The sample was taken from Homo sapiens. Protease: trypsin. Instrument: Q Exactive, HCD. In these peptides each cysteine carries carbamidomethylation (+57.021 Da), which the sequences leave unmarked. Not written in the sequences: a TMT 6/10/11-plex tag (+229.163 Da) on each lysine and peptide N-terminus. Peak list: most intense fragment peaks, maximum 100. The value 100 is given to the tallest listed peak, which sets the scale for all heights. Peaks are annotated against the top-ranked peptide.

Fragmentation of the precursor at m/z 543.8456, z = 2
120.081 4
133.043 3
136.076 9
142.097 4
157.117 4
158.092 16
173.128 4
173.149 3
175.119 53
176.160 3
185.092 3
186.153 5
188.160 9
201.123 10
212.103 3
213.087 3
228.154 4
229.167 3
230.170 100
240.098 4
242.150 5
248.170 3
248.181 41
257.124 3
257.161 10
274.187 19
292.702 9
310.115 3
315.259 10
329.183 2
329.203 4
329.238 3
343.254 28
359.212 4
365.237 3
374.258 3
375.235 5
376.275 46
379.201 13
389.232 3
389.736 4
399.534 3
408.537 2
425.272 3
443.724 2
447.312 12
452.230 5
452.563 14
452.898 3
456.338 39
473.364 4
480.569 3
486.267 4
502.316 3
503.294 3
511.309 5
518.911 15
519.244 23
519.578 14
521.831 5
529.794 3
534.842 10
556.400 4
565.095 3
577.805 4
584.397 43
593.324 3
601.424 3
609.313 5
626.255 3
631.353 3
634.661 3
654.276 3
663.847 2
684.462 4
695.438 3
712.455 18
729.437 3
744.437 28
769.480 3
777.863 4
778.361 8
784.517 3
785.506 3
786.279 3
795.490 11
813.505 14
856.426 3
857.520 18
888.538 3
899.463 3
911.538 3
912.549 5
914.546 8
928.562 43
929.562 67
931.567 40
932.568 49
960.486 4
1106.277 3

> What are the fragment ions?
230.170 is whole tag, 175.119 is y1, 584.397 is b3, 456.338 is b2, 744.437 is y6, 343.254 is b1, 274.187 is y2, 712.455 is b4, 158.092 is y1-NH3, 813.505 is b5, 795.490 is b5-H2O, 257.161 is y2-NH3, 534.842 is precursor-H2O^2, 315.259 is a1, 375.235 is y3, 684.462 is a4, 486.267 is y4-NH3, 556.400 is a3, 631.353 is y5, 785.506 is a5, 503.294 is y4, 329.183 is internal-QTV

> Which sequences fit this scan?
LLQQTVR (very strong, 99%)